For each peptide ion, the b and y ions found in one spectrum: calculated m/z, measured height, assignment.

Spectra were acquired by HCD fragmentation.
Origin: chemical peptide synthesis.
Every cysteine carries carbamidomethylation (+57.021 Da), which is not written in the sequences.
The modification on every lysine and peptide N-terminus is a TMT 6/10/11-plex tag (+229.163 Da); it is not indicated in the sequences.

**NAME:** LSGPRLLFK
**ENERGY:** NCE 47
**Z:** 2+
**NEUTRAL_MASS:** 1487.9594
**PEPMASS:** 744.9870
             m/z    rel. int. [%]              Ion
         343.254              100               b1
         370.734                4           b5(2+)
         376.276               56               y1
         430.286               66               b2
         487.308               44               b3
         523.344               29               y2
         584.361                4               b4
         636.428               17               y3
         740.462               13               b5
         749.512               11               y4
         853.546                4               b6
        1113.698                3               b8
        1146.720                5               y8

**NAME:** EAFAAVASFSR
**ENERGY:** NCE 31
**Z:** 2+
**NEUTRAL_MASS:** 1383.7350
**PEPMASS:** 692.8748
             m/z    rel. int. [%]              Ion
         175.119               73               y1
         262.151               10               y2
         359.213              100               b1
         409.219                6               y3
         430.250               53               b2
         496.251                9               y4
         567.289               12               y5
         577.318               28               b3
         648.355               28               b4
         666.357               12               y6
         719.393               53               b5
         737.394               14               y7
         808.431               14               y8
         818.461               19               b6
         889.498               11               b7
         955.500                8               y9
         976.530                6               b8
        1026.537               11              y10
        1210.631                3              b10

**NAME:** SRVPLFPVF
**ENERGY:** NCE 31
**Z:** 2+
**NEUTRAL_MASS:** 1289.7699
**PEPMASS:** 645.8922
             m/z    rel. int. [%]              Ion
         166.086                4               y1
         265.155                5               y2
         335.216                2           b4(2+)
         362.207               36               y3
         391.758               11           b5(2+)
         465.292               52           b6(2+)
         473.303                5               b2
         509.276                8               y4
         513.819              100           b7(2+)
         563.353               99           b8(2+)
         572.372               35               b3
         719.413                3               y6
         782.509               16               b5
         818.481                1               y7
         929.577               69               b6
        1125.698                4               b8

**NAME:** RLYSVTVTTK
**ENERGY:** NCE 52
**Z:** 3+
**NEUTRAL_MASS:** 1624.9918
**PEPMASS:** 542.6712
             m/z    rel. int. [%]              Ion
         193.639               42           b1(2+)
         250.181                9           b2(2+)
         331.713               16           b3(2+)
         375.229               34           b4(2+)
         376.276              100               y1
         386.271               45               b1
         424.763               14           b5(2+)
         475.287                7           b6(2+)
         477.323               67               y2
         499.355                8               b2
         564.329                5           y8(2+)
         578.371               57               y3
         662.419               15               b3
         677.440               10               y4
         749.451               26               b4
         778.487                6               y5
         848.519                8               b5
         949.567                4               b6

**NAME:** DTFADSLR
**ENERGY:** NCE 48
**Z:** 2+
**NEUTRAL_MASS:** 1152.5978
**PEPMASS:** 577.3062
             m/z    rel. int. [%]              Ion
         175.119              100               y1
         288.203                9               y2
         345.197               37               b1
         375.235               62               y3
         446.245               30               b2
         490.262                3               y4
         561.299                3               y5
         593.313               22               b3
         664.350               10               b4
         708.367                3               y6
         779.377               26               b5
         809.415                7               y7
         866.409                2               b6